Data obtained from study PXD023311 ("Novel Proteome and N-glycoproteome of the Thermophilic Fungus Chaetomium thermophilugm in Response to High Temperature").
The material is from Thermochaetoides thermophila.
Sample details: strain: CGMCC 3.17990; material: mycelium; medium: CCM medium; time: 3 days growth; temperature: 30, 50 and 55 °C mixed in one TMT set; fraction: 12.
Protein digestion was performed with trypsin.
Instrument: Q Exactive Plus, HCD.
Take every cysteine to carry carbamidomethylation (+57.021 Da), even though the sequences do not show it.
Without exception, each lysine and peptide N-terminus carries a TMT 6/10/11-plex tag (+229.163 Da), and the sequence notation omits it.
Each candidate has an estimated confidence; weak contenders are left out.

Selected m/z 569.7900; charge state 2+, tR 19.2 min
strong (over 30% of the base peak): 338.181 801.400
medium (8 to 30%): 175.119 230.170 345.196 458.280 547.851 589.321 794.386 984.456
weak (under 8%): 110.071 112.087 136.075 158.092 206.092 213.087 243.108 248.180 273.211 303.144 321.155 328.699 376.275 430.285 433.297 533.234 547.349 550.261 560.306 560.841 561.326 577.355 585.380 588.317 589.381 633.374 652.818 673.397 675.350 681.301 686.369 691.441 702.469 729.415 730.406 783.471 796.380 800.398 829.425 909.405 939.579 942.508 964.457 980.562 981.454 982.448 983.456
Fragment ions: 112.09 = immonium R-NH3; 136.08 = immonium Y; 158.09 = y(1)-NH3; 175.12 = y(1); 213.09 = int(PD); 230.17 = tag ion; 321.16 = y(2)-NH3; 338.18 = y(2); 345.20 = b(1); 430.29 = a(2); 458.28 = b(2); 533.23 = y(4)-NH3; 550.26 = y(4); 561.33 = a(3); 589.32 = b(3); 681.30 = y(5); 686.37 = b(4); 794.39 = y(6); 801.40 = b(5); 964.46 = b(6)
ID: DLMPDYR [confident, 99%]
PTMs: only the fixed ones
Monoisotopic mass: 1137.5691 Da
Matched intensity: 75%
Cleavages seen: 6 of 6
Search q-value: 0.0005
Protein: D-amino-acid oxidase-like protein (CTHT_0037050, G0S7P3)
Precursor neutral mass: 1137.565 Da
Residues whose order the peaks leave open: none